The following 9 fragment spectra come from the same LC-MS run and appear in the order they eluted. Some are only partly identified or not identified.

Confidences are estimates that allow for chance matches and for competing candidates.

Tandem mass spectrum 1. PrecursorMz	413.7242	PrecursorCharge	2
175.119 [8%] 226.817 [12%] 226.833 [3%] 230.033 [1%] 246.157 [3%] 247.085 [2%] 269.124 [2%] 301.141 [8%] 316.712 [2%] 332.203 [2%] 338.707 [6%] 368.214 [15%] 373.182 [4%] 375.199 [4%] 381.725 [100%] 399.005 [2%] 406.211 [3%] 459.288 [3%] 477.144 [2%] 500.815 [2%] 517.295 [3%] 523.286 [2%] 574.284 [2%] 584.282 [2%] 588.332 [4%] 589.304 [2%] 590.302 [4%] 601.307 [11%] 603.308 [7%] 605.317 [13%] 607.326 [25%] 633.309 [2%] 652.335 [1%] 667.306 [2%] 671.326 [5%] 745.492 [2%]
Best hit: no confident match

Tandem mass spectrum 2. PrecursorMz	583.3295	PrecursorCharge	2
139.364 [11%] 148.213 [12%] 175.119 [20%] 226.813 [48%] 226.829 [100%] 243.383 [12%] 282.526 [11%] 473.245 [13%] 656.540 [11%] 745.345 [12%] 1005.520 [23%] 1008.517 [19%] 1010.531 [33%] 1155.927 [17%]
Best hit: no peptide assigned

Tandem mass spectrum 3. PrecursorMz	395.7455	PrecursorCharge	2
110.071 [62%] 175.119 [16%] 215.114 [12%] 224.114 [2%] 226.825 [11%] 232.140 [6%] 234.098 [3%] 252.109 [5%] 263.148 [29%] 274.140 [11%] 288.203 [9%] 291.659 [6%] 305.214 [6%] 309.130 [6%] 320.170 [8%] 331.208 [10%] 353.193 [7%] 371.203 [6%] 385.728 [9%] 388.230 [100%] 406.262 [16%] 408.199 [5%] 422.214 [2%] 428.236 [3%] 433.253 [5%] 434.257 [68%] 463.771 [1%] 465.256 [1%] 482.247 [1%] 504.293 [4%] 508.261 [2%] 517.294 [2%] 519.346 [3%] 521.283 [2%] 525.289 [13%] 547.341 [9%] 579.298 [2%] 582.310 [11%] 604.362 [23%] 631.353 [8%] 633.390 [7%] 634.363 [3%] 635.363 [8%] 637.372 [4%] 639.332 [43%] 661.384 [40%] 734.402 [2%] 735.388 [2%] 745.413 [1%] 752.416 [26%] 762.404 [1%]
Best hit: unknown
Several fragments fit a peptide of similar m/z: [TMTpro]-EIGGHGVGR, 3+, precursor 395.89. Ions: y1 175.12, y2 232.14, y3 331.21, y4 388.23, y5 525.29, b2 547.34, y6 582.31, b3 604.36, y7 639.33, b4 661.38, y8 752.42

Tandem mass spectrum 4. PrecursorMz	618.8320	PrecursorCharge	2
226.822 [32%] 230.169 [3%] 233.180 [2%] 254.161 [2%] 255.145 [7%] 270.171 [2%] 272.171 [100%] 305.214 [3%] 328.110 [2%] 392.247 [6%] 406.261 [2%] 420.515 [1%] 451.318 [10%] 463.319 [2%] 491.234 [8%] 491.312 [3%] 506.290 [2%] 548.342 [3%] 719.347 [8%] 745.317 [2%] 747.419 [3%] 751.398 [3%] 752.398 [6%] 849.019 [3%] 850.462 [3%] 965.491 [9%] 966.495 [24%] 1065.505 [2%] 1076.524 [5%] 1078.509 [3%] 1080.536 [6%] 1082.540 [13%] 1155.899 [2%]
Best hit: [TMTpro]-SVEMVDPR, 0.75
Peak annotations:
272.17: y2
392.25: b1
491.31: b2
751.40: b4
850.46: b5
965.49: b6
254.16: y2-H2O
255.15: y2-NH3
463.32: a2
305.21: whole tag

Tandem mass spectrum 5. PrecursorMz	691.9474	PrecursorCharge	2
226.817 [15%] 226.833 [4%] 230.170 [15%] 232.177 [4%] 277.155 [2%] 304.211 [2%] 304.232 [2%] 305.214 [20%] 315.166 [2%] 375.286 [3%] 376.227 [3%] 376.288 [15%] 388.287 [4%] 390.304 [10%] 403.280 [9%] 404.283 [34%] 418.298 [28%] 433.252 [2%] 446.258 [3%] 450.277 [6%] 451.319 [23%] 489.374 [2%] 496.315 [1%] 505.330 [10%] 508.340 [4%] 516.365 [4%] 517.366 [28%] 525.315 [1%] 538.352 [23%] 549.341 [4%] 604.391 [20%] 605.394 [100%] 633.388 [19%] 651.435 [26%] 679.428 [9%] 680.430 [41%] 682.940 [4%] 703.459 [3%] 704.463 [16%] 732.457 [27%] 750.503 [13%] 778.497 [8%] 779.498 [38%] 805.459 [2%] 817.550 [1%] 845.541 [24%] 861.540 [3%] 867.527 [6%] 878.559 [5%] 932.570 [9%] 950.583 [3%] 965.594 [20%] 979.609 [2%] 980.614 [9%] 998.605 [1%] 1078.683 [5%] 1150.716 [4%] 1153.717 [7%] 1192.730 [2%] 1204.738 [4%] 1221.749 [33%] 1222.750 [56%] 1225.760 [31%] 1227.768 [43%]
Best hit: [TMTpro]-LSQVLSK[TMTpro], 0.90
Matched intensity: 43% | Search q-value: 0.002 | Order taken from the database: none
Peak annotations:
451.32: y1
538.35: y2
651.44: y3
750.50: y4
878.56: y5
965.59: y6
418.30: b1
505.33: b2
633.39: b3
732.46: b4
845.54: b5
932.57: b6
861.54: y5-NH3
390.30: a1
605.39: a3
704.46: a4
817.55: a5
682.94: parent-H2O 2+
315.17: int SQV
305.21: whole tag

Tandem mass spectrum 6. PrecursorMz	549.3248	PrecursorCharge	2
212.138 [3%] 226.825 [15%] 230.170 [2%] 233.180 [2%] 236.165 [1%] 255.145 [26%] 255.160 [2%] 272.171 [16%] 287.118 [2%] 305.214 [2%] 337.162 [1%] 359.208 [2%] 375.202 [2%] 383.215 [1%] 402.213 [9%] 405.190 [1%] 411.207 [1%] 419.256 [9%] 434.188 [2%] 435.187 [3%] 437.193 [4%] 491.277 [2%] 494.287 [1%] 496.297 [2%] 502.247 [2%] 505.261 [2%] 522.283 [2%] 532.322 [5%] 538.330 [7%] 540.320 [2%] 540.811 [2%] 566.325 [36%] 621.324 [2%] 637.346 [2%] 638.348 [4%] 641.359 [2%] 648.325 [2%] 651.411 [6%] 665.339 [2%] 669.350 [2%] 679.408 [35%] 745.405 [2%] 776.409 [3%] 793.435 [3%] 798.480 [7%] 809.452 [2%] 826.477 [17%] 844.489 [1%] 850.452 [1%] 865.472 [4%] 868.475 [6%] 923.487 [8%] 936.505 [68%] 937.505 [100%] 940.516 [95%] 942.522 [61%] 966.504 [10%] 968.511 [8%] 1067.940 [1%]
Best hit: no confident match

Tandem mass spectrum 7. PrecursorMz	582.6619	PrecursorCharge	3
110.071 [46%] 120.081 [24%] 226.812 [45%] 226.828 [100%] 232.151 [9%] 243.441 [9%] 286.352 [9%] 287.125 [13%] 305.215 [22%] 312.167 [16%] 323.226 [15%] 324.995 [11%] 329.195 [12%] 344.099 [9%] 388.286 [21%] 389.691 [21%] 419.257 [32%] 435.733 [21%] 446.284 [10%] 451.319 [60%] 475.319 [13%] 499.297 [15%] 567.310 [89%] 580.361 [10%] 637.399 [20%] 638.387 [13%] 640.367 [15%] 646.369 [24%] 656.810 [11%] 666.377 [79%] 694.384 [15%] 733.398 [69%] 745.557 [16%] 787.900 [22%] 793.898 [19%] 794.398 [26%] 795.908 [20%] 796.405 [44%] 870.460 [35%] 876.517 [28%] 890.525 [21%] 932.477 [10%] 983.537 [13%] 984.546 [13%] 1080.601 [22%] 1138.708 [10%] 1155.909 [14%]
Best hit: [TMTpro]-FDVPLHSFGIGPR, 0.95
Matched intensity: 45% | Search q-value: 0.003 | Order taken from the database: F1-D2, G9-I10, G11-R13
Peak annotations:
329.20: y3
499.30: y5
646.37: y6
733.40: y7
870.46: y8
435.73: y8 2+
983.54: y9
1080.60: y10
567.31: b2
666.38: b3
876.52: b5
312.17: y3-NH3
638.39: a3
110.07: H immonium
120.08: F immonium
305.22: whole tag
984.55: y9 isotope

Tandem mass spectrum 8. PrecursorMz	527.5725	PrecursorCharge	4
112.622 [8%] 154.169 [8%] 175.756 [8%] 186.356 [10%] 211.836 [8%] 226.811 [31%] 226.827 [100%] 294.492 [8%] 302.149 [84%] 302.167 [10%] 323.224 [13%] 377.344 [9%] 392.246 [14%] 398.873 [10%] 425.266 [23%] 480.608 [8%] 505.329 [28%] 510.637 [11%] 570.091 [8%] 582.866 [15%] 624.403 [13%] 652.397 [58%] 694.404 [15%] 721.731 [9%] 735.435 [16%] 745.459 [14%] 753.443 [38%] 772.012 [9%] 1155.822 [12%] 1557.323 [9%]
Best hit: unknown

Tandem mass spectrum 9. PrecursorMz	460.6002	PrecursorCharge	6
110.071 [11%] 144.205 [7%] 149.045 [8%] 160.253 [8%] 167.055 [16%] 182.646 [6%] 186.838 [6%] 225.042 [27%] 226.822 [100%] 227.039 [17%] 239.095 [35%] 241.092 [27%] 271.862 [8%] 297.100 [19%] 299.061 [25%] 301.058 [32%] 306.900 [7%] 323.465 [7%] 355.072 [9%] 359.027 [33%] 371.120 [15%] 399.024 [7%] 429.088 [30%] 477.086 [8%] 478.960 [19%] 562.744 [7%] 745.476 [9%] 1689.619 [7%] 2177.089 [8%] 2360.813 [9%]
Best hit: unassigned

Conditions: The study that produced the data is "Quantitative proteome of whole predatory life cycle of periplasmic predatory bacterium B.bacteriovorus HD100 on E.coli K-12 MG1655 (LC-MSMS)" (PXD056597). Sample organism: Bdellovibrio bacteriovorus HD100. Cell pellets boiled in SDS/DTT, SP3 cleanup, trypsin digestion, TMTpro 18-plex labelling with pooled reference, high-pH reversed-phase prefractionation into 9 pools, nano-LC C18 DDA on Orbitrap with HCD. Experimental condition: strain: HD100 and K-12 MG1655; material: cell pellet; genotype: wild type; medium: Ca/HEPES buffer. Protease: trypsin. Spectrometer: Orbitrap Fusion Lumos.